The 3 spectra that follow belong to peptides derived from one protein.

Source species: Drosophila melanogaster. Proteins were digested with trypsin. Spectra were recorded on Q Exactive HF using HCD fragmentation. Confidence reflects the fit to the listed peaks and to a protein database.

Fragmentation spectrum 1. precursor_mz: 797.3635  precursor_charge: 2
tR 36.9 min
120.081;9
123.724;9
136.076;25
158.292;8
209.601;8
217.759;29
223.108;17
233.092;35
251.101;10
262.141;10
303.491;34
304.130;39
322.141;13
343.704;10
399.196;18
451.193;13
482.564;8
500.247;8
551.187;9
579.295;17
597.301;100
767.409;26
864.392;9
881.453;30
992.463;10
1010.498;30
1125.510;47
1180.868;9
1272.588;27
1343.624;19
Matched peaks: 120.081: immonium F; 136.076: immonium Y; 223.108: a2+; 233.092: b2-H2O+; 251.101: b2+; 262.141: y2+; 304.130: b3-H2O+; 322.141: b3+; 399.196: y3+; 451.193: b4-H2O+; 500.247: y4+; 579.295: y5-H2O+; 597.301: y5+; 767.409: y7+; 881.453: y8+; 1010.498: y9+; 1125.510: y10+; 1272.588: y11+; 1343.624: y12+
Potential peptides:
1. YSAFDENGLPTHDK (prob. 99%)

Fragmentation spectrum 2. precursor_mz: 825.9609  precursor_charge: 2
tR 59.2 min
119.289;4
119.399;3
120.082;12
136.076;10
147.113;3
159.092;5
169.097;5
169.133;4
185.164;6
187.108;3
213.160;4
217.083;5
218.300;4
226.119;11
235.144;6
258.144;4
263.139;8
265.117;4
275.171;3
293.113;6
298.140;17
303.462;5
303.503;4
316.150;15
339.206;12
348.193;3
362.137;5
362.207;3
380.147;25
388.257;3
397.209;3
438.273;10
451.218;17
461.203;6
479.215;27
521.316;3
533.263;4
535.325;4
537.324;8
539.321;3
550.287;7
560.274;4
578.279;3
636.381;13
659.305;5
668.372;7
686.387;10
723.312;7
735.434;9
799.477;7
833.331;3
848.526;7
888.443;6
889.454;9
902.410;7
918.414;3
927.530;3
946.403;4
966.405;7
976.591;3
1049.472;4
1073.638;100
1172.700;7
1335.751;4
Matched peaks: 120.082: immonium F; 136.076: immonium Y; 147.113: y1+; 169.097: b2-H2O+; 185.164: int. IV-CO; 187.108: b2+; 213.160: int. IV; 217.083: int. SE; 226.119: int. PQ; 235.144: int. YV-CO; 258.144: y2-NH3+; 263.139: int. YV; 265.117: int. EY-CO; 275.171: y2+; 293.113: int. EY; 298.140: b3-H2O+; 316.150: b3+; 339.206: int. PQI; 348.193: int. VTF; 362.137: int. SEY-H2O; 362.207: int. TFI; 380.147: int. SEY; 388.257: y3+; 438.273: int. VPQI; 451.218: a4+; 461.203: b4-H2O+; 479.215: b4+; 535.325: y4+; 537.324: y9++; 539.321: int. PQIVT; 550.287: a5+; 560.274: b5-H2O+; 578.279: b5+; 636.381: y5+; 686.387: int. PQIVTF; 735.434: y6+; 848.526: y7+; 976.591: y8+; 1073.638: y9+; 1172.700: y10+; 1335.751: y11+
Potential peptides:
1. VSEYVPQIVTFIQK (prob. 99%)

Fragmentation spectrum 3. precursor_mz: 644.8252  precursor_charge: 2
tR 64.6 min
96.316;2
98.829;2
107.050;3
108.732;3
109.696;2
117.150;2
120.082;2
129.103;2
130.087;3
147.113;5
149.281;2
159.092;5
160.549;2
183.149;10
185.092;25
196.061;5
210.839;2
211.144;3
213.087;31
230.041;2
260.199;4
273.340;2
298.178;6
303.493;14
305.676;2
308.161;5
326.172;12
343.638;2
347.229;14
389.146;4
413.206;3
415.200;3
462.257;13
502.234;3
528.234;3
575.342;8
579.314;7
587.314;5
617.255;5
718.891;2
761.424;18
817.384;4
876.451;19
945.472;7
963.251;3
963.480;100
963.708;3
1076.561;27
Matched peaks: 129.103: y1-H2O+; 130.087: y1-NH3+; 147.113: y1+; 159.092: immonium W; 183.149: int. PI-CO; 185.092: a2+; 211.144: int. PI; 213.087: b2+; 260.199: y2+; 298.178: a3+; 308.161: b3-H2O+; 326.172: b3+; 347.229: y3+; 389.146: int. SDW; 413.206: b4+; 415.200: int. DWL; 462.257: y4+; 502.234: int. ISDW; 528.234: b5+; 575.342: y5+; 587.314: y10++; 761.424: y6+; 876.451: y7+; 945.472: y8-H2O+; 963.480: y8+; 1076.561: y9+
Potential peptides:
1. DPISDWLDSLK (prob. 99%)

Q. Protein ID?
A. Cysteine--tRNA ligase, cytoplasmic (CysRS, Q7KN90).

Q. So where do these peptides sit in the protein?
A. DPISDWLDSLK (184-194), VSEYVPQIVTFIQK (233-246), YSAFDENGLPTHDK (694-707).

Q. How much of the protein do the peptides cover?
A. Covered: 39 of 741 residues = 5%.